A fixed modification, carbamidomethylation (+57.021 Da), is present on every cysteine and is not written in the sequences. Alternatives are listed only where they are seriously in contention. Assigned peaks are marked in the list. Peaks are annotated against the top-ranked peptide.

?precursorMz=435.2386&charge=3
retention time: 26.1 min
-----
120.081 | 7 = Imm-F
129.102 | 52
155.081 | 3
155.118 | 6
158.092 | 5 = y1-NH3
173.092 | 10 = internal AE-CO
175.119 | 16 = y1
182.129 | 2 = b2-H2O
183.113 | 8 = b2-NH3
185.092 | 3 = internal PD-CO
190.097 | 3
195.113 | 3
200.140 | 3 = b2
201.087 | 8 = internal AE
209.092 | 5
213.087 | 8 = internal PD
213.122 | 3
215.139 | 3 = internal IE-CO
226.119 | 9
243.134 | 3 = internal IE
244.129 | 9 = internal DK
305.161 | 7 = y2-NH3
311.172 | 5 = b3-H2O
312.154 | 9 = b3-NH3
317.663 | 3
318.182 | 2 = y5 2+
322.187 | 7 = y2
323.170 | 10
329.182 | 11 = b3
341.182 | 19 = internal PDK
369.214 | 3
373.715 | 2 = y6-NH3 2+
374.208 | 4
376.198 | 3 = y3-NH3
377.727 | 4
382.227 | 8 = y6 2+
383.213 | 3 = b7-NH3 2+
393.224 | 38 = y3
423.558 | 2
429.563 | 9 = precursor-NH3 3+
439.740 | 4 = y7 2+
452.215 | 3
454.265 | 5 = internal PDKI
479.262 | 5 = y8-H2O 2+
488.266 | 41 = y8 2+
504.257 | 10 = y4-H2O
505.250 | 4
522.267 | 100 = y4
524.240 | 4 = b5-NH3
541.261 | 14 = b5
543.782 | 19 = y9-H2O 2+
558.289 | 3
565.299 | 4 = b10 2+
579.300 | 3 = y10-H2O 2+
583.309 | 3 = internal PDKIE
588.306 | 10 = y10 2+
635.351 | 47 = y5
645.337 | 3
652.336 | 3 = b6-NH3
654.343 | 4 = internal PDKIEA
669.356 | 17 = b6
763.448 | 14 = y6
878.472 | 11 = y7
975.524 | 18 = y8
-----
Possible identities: {"KAEPDKIEAFR": "99%"}
Mods: none; Elemental formula: C58H94N16O18; Monoisotopic mass: 1302.6932 Da; Precursor mass error: +0.6 ppm; Explained intensity: 81%; Species: Homo sapiens; Observed mass: 1302.694 Da; Order taken from the database: none

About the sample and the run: The biological material was derived from Homo sapiens. Which fragmentation method? HCD.